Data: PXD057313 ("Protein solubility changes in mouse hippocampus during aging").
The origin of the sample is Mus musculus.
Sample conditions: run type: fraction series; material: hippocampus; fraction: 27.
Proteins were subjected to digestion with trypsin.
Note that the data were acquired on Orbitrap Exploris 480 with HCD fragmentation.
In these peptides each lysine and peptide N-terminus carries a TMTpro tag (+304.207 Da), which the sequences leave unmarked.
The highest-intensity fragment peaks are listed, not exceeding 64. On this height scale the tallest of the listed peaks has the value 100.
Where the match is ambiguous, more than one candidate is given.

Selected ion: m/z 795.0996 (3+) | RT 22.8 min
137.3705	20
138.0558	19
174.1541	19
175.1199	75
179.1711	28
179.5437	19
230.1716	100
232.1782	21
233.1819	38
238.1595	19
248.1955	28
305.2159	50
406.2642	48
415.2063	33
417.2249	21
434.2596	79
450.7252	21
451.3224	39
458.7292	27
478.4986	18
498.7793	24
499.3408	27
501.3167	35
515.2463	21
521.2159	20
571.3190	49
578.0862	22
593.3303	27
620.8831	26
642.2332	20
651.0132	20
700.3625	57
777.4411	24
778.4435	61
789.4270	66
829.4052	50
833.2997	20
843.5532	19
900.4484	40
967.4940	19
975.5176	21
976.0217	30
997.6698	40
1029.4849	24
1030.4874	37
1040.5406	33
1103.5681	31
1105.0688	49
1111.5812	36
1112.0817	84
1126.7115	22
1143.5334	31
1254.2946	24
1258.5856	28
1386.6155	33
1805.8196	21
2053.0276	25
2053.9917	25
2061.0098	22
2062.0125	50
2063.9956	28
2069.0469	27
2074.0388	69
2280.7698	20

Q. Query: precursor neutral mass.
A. 2382.277 Da, the result of (m/z minus 1.00728) times 3.

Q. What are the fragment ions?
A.
451.3224	y1 +K
997.6698	y4 +GGK
499.3408	y4^2+
1126.7115	y5 +E
620.8831	y6^2+ +N
975.5176	y12^2+
434.2596	b1 +E
571.3190	b2 +H
700.3625	b3 +E
829.4052	b4 +E
415.2063	b4^2+
900.4484	b5 +A
450.7252	b5^2+
1029.4849	b6 +E
515.2463	b6^2+
1143.5334	b7 +N
1386.6155	b9 +NE
406.2642	a1
789.4270	parent-NH3^3+
305.2159	tag ion
976.0217	y12^2+ isotope

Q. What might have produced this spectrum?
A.
1) EHEEAENNEGGKK, very strong

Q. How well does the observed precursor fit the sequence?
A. The calculated m/z comes out at 795.0938, for an error of +7.2 ppm.